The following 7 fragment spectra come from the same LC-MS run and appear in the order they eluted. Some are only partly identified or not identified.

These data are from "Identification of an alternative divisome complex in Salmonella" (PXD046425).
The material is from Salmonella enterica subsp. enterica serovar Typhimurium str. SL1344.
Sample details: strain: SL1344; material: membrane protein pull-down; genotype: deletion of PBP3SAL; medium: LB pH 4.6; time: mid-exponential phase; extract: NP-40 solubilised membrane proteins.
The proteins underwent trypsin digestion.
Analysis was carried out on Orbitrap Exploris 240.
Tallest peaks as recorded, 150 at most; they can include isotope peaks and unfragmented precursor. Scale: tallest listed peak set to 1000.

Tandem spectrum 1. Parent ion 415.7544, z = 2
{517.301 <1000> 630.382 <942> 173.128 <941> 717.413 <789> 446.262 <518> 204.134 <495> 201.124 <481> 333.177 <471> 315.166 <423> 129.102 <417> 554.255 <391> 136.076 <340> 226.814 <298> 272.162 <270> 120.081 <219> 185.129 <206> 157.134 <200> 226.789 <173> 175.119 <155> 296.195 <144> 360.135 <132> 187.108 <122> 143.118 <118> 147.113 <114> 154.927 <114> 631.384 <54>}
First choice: LSIAIEGK
Certainty: confident
Chemical formula: C37H67N9O12
Observed mass: 829.494 Da
Peak identities: y1-H2O+ (129.10), y1+ (147.11), int. IA-CO (157.13), a2+ (173.13), int. IA (185.13), y2-NH3+ (187.11), b2+ (201.12), y2+ (204.13), int. SIA (272.16), b3-H2O+ (296.20), y3-H2O+ (315.17), y3+ (333.18), y4+ (446.26), y5+ (517.30), y6+ (630.38), y6+ iso1 (631.38), y7+ (717.41)

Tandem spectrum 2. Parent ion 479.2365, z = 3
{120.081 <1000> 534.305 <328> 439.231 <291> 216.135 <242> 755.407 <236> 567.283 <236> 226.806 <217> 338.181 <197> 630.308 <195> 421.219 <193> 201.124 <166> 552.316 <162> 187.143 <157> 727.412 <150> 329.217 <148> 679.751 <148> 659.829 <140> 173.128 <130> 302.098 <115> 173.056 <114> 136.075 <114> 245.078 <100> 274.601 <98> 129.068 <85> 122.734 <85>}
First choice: no confident match
Observed mass: 1434.688 Da

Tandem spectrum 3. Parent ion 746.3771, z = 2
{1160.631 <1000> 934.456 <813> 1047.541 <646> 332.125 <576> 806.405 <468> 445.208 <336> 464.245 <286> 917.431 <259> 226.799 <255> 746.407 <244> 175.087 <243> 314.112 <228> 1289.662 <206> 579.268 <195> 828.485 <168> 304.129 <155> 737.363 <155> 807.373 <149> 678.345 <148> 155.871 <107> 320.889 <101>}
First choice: unknown
Observed mass: 1490.740 Da

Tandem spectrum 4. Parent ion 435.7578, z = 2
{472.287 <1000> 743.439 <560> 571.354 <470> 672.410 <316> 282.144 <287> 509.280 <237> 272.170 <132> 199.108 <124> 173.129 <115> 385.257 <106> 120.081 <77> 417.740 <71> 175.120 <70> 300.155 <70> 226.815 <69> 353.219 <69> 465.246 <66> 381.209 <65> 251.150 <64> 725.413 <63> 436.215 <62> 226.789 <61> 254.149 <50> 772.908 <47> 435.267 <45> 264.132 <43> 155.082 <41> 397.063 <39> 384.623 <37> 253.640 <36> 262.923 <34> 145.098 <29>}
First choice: TPLSSPLR
Certainty: possible
Observed mass: 869.501 Da
Peak identities: y1+ (175.12), b2+ (199.11), b4-H2O+ (381.21), y3+ (385.26), y4+ (472.29), y6+ (672.41)

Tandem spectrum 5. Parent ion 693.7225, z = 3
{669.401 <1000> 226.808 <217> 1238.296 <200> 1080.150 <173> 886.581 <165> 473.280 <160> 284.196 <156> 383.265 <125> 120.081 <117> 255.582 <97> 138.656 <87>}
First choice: AVIVIVGDNTDEALPVLANR
Certainty: possible
Observed mass: 2078.146 Da
Peak identities: b3+ (284.20), b4+ (383.27), y4+ (473.28), y6+ (669.40)

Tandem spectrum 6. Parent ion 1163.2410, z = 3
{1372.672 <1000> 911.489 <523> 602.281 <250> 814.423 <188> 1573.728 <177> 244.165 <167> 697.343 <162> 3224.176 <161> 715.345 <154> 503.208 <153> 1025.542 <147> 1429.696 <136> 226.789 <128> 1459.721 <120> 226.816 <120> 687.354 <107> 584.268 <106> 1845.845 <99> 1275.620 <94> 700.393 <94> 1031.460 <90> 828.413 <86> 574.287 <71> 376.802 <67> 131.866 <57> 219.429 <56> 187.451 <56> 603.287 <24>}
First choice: AESGSAVLVDVNTGEVLAMANSPSYNPNNLAGTPK
Certainty: probable
Chemical formula: C148H239N41O54S
Observed mass: 3486.701 Da
Peak identities: y2+ (244.17), b6+ (503.21), b7-H2O+ (584.27), b7+ (602.28), b7+ iso1 (603.29), b8-H2O+ (697.34), y7+ (700.39), b9+ (814.42), y9+ (911.49), y10+ (1025.54), y12+ (1275.62), y13+ (1372.67), b15+ (1429.70), y14+ (1459.72), y15+ (1573.73)

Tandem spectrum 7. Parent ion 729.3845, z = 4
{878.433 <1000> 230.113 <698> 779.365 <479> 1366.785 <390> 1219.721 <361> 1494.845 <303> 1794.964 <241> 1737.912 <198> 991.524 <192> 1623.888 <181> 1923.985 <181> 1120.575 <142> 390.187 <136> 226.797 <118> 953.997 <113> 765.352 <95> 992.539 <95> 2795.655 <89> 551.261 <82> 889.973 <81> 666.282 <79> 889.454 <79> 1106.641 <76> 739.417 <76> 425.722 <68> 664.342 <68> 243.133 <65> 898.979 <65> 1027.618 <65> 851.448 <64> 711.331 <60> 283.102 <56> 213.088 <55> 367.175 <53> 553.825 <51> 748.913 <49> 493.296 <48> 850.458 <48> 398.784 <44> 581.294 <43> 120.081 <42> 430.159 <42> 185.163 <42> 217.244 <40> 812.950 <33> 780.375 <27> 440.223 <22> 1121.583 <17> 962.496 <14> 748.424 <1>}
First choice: none found
Observed mass: 2913.509 Da